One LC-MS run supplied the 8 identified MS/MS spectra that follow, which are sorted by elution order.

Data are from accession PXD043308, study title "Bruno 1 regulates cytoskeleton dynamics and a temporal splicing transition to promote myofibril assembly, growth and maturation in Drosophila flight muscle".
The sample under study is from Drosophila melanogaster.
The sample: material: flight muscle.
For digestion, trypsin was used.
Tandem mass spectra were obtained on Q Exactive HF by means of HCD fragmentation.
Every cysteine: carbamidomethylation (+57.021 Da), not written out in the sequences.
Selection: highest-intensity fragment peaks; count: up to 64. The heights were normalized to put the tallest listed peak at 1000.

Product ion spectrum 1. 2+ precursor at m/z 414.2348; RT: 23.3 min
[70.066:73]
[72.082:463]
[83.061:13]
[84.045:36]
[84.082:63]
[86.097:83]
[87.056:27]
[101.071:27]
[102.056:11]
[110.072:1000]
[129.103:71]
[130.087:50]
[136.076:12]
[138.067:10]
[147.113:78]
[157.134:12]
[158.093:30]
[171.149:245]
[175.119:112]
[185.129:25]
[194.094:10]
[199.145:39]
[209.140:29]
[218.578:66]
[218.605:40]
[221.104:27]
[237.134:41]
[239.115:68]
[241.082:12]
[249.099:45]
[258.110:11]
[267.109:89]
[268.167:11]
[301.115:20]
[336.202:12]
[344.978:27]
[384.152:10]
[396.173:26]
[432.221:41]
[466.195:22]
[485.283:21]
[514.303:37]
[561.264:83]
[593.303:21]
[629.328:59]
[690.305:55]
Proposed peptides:
- VVDGPNVK - 0.90
Elemental formula: C36H62N10O12; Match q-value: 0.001; Observed mass: 826.455 Da
Assignments:
- immonium P, 70.066
- immonium V, 72.082
- immonium K-NH3, 84.082
- immonium N, 87.056
- y1-H2O, 129.103
- y1-NH3, 130.087
- y1, 147.113
- a2, 171.149
- b2, 199.145
- int(DGPN), 384.152
- y5, 514.303
- y6, 629.328

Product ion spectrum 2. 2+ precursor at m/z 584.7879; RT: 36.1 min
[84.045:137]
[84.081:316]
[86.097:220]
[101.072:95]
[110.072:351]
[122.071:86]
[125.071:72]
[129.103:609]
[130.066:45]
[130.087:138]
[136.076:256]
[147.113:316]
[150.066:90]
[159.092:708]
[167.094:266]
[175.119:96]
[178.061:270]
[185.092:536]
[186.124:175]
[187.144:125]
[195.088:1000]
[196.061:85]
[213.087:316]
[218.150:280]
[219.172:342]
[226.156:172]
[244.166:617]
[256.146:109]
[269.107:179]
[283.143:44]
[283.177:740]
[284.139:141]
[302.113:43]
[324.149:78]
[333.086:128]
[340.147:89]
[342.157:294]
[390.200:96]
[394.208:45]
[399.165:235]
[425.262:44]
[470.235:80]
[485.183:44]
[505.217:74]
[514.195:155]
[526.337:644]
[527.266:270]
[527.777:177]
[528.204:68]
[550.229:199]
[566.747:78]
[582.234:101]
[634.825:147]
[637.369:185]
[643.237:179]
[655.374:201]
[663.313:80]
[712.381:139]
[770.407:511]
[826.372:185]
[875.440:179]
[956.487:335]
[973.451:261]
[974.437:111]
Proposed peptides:
- DPWDEPGKPK - 0.99
Elemental formula: C53H77N13O17; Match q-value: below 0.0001; Observed mass: 1167.561 Da
Assignments:
- immonium E-H2O, 84.045
- immonium K-NH3, 84.081
- y1-H2O, 129.103
- y1-NH3, 130.087
- y1, 147.113
- immonium W, 159.092
- a2, 185.092
- b2, 213.087
- y2-H2O, 226.156
- y2, 244.166
- int(PGK), 283.177
- b3, 399.165
- y8-NH3++, 470.235
- b4, 514.195
- y5, 526.337
- y9++, 527.266
- y6-H2O, 637.369
- b5, 643.237
- y6, 655.374
- y7, 770.407
- y8, 956.487
Looks chimeric with: MHSEPPAQYESAHLR/3 at m/z 584.94, with y1 175.119, b2 269.107, y3 425.262, b4 485.183, b5 582.234, y7 875.440

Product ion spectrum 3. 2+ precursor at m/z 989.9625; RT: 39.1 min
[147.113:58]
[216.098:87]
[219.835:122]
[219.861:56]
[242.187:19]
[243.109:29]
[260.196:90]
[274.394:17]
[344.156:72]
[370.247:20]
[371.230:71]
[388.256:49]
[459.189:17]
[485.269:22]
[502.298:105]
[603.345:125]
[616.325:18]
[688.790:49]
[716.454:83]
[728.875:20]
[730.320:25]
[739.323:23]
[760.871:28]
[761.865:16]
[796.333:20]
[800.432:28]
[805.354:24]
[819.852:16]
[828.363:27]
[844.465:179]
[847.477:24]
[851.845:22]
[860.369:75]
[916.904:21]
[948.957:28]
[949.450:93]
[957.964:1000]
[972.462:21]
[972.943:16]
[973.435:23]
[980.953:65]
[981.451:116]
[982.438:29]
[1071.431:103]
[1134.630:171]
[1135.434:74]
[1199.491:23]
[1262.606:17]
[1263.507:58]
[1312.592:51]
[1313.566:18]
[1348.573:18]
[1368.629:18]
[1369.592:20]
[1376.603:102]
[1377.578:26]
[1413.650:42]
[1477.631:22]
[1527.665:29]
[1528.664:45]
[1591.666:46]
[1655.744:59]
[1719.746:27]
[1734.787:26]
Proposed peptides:
- SQQDEERM(+15.99)DQLTNQLK - 0.99
Elemental formula: C78H131N25O33S; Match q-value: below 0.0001; Observed mass: 1977.910 Da
Assignments:
- y1, 147.113
- b2, 216.098
- y2-H2O, 242.187
- y2, 260.196
- b3, 344.156
- y3-H2O, 370.247
- y3-NH3, 371.230
- y3, 388.256
- b4, 459.189
- y4-NH3, 485.269
- y4, 502.298
- y5, 603.345
- b11++, 688.790
- y12-CH4SO++, 728.875
- b12-H2O++, 730.320
- b12++, 739.323
- y12++, 760.871
- b13++, 796.333
- b14-NH3++, 851.845
- b14++, 860.369
- b15++, 916.904
- prec-CH4SO++, 957.964
- prec-H2O++, 980.953
- prec-NH3++, 981.451
- b9-CH4SO, 1071.431
- b9, 1135.434
- b10-CH4SO, 1199.491
- b10, 1263.507
- b12, 1477.631
- b13-CH4SO, 1527.665
- b13-CH4SO 13C, 1528.664
- b13, 1591.666
- b14, 1719.746

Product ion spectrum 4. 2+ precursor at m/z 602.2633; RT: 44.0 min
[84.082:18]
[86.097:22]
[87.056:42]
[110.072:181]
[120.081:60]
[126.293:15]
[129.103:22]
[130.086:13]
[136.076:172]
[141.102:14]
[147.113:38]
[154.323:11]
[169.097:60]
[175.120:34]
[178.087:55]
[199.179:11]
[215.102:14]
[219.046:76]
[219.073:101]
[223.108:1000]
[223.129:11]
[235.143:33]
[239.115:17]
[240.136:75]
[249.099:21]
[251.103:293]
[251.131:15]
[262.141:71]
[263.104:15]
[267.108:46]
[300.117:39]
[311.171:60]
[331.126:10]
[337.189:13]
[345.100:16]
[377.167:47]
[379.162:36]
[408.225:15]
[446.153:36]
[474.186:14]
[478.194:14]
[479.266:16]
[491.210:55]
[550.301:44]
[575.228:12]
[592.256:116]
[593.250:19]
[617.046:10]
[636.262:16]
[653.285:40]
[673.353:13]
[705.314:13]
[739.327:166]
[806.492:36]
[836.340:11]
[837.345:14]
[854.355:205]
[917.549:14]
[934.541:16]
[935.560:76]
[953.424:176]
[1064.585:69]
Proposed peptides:
- SYVDFTNDDK - 0.99
Elemental formula: C52H74N12O21; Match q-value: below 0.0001; Observed mass: 1202.512 Da
Assignments:
- immonium K-NH3, 84.082
- immonium N, 87.056
- immonium F, 120.081
- y1-H2O, 129.103
- y1-NH3, 130.086
- immonium Y, 136.076
- y1, 147.113
- int(VD), 215.102
- a2, 223.108
- b2, 251.103
- y2, 262.141
- int(DF), 263.104
- int(TND), 331.126
- y3, 377.167
- int(TNDD), 446.153
- y4-NH3, 474.186
- int(DFTN), 478.194
- y4, 491.210
- y5-NH3, 575.228
- y5, 592.256
- y6, 739.327
- y7-H2O, 836.340
- y7, 854.355
- y8, 953.424

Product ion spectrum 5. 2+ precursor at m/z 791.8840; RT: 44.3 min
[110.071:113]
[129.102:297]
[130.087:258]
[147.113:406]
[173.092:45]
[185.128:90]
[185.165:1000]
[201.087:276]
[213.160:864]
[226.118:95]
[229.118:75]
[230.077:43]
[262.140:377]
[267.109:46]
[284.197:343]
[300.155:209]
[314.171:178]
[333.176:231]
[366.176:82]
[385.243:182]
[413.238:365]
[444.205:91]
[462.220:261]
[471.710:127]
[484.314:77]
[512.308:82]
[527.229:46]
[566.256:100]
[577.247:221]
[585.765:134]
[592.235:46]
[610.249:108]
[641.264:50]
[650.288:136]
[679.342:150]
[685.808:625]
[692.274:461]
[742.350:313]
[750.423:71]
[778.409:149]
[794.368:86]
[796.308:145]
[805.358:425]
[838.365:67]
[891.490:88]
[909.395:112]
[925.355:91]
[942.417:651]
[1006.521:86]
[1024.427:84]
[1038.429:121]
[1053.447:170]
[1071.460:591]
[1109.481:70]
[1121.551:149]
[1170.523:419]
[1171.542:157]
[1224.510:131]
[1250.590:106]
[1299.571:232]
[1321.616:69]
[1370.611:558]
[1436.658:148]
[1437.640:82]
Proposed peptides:
- VLAEVEHIDDEADK - 0.99
Elemental formula: C67H107N17O27; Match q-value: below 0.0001; Observed mass: 1581.753 Da
Assignments:
- immonium H, 110.071
- y1-H2O, 129.102
- y1-NH3, 130.087
- y1, 147.113
- int(AE-CO), 173.092
- int(LA), 185.128
- a2, 185.165
- int(AE), 201.087
- b2, 213.160
- int(EV), 229.118
- y2, 262.140
- int(EH), 267.109
- b3, 284.197
- int(AEV), 300.155
- int(LAE), 314.171
- y3, 333.176
- int(VEH), 366.176
- a4, 385.243
- b4, 413.238
- y4-H2O, 444.205
- y4, 462.220
- y8++, 471.710
- a5, 484.314
- b5, 512.308
- y9-H2O++, 527.229
- y5, 577.247
- y10++, 585.765
- y11++, 650.288
- y12++, 685.808
- y6, 692.274
- y13++, 742.350
- b7, 778.409
- y7, 805.358
- b8, 891.490
- y8, 942.417
- b9, 1006.521
- y9-H2O, 1053.447
- y9, 1071.460
- b10, 1121.551
- y10, 1170.523
- b11, 1250.590
- y11, 1299.571
- b12, 1321.616
- y12, 1370.611
- b13, 1436.658

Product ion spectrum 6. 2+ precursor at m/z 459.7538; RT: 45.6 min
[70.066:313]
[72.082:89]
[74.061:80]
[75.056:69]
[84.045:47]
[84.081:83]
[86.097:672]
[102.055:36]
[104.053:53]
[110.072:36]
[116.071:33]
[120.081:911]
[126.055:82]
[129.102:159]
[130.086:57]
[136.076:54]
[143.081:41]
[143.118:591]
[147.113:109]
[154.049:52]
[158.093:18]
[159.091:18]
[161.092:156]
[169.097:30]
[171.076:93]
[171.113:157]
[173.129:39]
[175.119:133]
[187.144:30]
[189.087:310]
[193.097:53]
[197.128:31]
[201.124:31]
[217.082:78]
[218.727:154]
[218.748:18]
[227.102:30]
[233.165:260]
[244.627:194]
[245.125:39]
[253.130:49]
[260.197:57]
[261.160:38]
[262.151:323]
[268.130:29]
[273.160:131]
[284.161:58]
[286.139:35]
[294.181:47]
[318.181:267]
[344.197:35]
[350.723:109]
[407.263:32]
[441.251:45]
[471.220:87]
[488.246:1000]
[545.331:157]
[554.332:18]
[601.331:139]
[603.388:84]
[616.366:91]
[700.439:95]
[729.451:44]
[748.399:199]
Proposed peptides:
- GIFIPESR - 0.98
Elemental formula: C42H67N11O12; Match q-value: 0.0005; Observed mass: 917.493 Da
Assignments:
- immonium P, 70.066
- immonium E-H2O, 84.045
- immonium L/I, 86.097
- immonium E, 102.055
- immonium F, 120.081
- a2, 143.118
- y1-NH3, 158.093
- b2, 171.113
- y1, 175.119
- int(ES-CO), 189.087
- int(ES), 217.082
- int(PE), 227.102
- int(IF-CO), 233.165
- y4++, 244.627
- y2-NH3, 245.125
- int(IF), 261.160
- y2, 262.151
- b3, 318.181
- y4-NH3, 471.220
- y4, 488.246
- y5, 601.331
- y6, 748.399

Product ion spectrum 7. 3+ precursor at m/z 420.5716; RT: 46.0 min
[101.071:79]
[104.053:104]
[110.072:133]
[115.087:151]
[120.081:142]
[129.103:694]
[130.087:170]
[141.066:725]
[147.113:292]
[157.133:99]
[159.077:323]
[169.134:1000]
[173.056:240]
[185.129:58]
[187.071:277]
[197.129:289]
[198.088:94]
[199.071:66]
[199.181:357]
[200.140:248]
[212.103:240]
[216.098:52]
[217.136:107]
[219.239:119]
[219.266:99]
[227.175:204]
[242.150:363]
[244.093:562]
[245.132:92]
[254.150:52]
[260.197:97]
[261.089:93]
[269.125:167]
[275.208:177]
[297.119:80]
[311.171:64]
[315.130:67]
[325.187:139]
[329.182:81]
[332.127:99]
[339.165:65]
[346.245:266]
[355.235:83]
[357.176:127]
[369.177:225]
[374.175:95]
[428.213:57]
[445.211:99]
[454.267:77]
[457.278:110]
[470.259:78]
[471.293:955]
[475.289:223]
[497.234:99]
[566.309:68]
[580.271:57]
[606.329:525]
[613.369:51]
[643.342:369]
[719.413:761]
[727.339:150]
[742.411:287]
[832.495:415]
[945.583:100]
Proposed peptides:
- ADGALLLMEAKK - 0.99
Elemental formula: C55H98N14O17S; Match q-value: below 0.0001; Observed mass: 1258.693 Da
Assignments:
- immonium M, 104.053
- y1-H2O, 129.103
- y1-NH3, 130.087
- y1, 147.113
- a2, 159.077
- b2, 187.071
- a3, 216.098
- int(GAL), 242.150
- b3, 244.093
- y2, 275.208
- b4-H2O, 297.119
- int(EAK-H2O), 311.171
- b4, 315.130
- int(EAK), 329.182
- int(MEA), 332.127
- y3, 346.245
- int(GALL), 355.235
- int(DGAL), 357.176
- int(LME), 374.175
- b5, 428.213
- int(LMEA), 445.211
- y4-H2O, 457.278
- y4, 475.289
- y5, 606.329
- y6, 719.413
- y7, 832.495
- y8, 945.583

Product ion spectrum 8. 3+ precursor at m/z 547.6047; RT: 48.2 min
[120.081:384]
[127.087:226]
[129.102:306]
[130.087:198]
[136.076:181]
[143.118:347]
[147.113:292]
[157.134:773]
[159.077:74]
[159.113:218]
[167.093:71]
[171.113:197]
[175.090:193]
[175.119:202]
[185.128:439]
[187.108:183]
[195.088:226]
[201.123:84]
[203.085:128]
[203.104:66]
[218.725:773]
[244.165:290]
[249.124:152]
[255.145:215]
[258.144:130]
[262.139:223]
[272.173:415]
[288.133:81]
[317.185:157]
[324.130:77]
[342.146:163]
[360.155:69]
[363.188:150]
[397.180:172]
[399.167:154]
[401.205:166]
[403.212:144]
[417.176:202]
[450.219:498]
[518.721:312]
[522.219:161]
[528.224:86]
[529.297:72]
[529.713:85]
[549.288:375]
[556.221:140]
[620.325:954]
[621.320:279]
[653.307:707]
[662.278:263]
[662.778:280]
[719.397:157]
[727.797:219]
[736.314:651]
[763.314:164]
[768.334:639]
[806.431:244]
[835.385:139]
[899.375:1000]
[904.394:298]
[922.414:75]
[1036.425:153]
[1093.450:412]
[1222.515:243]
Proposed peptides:
- KYDDVDVSVAVSTDK - 0.99
Elemental formula: C70H113N17O28; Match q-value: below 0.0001; Observed mass: 1639.792 Da
Assignments:
- y1-H2O, 129.102
- y1-NH3, 130.087
- immonium Y, 136.076
- y1, 147.113
- int(SVA), 258.144
- y2, 262.139
- y3, 363.188
- int(VDVS), 401.205
- y4, 450.219
- b4, 522.219
- y5, 549.288
- y6, 620.325
- y7, 719.397
- b6, 736.314
- y8, 806.431
- b7, 835.385
- b8, 922.414
Looks chimeric with: IAMTEGHMDSYMPR/3 at m/z 546.91, with y1 175.119, b2 185.128, y2 272.173, y3 403.212, y5 653.307, y6 768.334, y7 899.375, y9 1093.450